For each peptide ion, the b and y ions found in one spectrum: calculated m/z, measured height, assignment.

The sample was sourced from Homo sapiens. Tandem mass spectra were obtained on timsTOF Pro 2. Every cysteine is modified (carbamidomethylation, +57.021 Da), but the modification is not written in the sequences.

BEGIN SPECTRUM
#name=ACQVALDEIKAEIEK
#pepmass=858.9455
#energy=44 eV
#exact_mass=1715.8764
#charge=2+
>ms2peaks
232.075[55] = b2;
276.155[44] = y2;
360.134[64] = b3;
389.239[79] = y3;
459.202[45] = b4;
518.282[52] = y4;
530.239[50] = b5;
589.319[75] = y5;
643.323[89] = b6;
717.414[100] = y6;
758.350[26] = b7;
830.498[44] = y7;
887.393[32] = b8;
959.541[53] = y8;
1000.477[53] = b9;
1074.568[86] = y9;
1128.572[59] = b10;
1187.652[52] = y10;
1199.609[45] = b11;
1258.689[86] = y11;
1328.651[65] = b12;
1357.757[51] = y12;
1441.736[50] = b13;
1485.816[27] = y13
END SPECTRUM

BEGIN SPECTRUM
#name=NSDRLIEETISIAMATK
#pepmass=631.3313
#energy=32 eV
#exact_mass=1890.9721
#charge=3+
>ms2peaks
479.235[100] = b8 2+;
529.759[40] = b9 2+;
586.294[38] = b5;
634.359[65] = y6;
699.378[19] = b6;
721.391[61] = y7;
834.475[72] = y8;
957.464[71] = b8;
1058.511[66] = b9;
1064.566[51] = y10;
1171.595[59] = b10
END SPECTRUM

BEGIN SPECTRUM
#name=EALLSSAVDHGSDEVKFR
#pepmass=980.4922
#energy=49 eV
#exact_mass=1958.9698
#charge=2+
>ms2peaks
427.255[53] = b4;
549.351[18] = y4;
672.356[21] = b7;
678.393[46] = y5;
771.425[71] = b8;
793.420[50] = y6;
880.452[18] = y7;
886.452[25] = b9;
937.474[15] = y8;
1023.511[100] = b10;
1074.533[64] = y9;
1189.560[37] = y10;
1288.628[31] = y11;
1359.665[50] = y12;
1446.697[36] = y13;
1533.729[8] = y14
END SPECTRUM

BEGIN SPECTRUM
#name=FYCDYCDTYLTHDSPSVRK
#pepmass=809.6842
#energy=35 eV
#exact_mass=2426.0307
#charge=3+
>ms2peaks
311.139[25] = b2;
337.203[19] = y6 2+;
463.246[28] = y8 2+;
471.170[20] = b3;
513.770[21] = y9 2+;
570.312[39] = y10 2+;
586.197[35] = b4;
586.367[13] = y5;
651.844[15] = y11 2+;
673.399[7] = y6;
702.367[16] = y12 2+;
749.260[10] = b5;
759.881[21] = y13 2+;
788.426[5] = y7;
820.313[16] = b12 2+;
839.896[46] = y14 2+;
877.827[18] = b13 2+;
921.428[33] = y15 2+;
925.485[13] = y8;
978.941[85] = y16 2+;
1024.318[8] = b7;
1026.533[37] = y9;
1058.957[100] = y17 2+;
1062.919[5] = b17 2+;
1139.617[6] = y10;
1140.488[16] = y18 2+;
1140.970[19] = b18 2+
END SPECTRUM

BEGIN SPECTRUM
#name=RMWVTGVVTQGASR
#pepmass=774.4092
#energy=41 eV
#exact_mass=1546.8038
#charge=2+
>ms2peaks
1030.550[60] = b9;
1074.590[53] = y11;
1158.609[70] = b10;
1260.670[100] = y12;
1373.699[70] = b13;
1391.710[49] = y13
END SPECTRUM

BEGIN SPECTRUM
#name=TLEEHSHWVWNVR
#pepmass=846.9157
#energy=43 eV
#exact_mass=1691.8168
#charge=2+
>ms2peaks
574.310[52] = y4;
610.283[95] = b5;
673.378[76] = y5;
834.374[84] = b7;
859.457[100] = y6;
996.516[69] = y7;
1020.453[15] = b8;
1083.548[52] = y8
END SPECTRUM

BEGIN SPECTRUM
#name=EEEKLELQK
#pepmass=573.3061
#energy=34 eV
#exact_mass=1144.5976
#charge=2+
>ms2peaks
259.092[63] = b2;
388.135[76] = b3;
388.255[100] = y3;
516.230[65] = b4;
517.298[94] = y4;
629.314[60] = b5;
630.382[91] = y5;
758.357[74] = b6;
758.477[63] = y6;
887.520[78] = y7;
999.499[91] = b8;
1016.562[65] = y8
END SPECTRUM

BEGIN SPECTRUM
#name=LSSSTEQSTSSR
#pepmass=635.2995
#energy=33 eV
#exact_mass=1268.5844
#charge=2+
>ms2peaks
537.263[100] = y5;
665.321[68] = y6;
733.336[47] = b7;
794.364[56] = y7;
895.412[98] = y8;
982.444[22] = y9;
1156.508[36] = y11
END SPECTRUM

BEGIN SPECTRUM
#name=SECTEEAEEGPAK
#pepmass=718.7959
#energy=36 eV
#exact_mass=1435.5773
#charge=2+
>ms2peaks
377.113[74] = b3;
701.346[57] = y7;
830.389[100] = y8;
959.432[51] = y9;
1060.479[49] = y10;
1220.510[11] = y11
END SPECTRUM

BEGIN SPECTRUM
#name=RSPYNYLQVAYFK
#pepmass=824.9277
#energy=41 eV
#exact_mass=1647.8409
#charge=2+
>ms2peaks
244.140[58] = b2;
294.181[79] = y2;
457.245[84] = y3;
528.282[32] = y4;
618.299[81] = b5;
627.350[78] = y5;
755.409[63] = y6;
781.363[100] = b6;
894.447[32] = b7;
1022.505[51] = b8;
1121.574[47] = b9;
1145.599[60] = y9;
1192.611[98] = b10;
1355.674[73] = b11;
1502.743[30] = b12
END SPECTRUM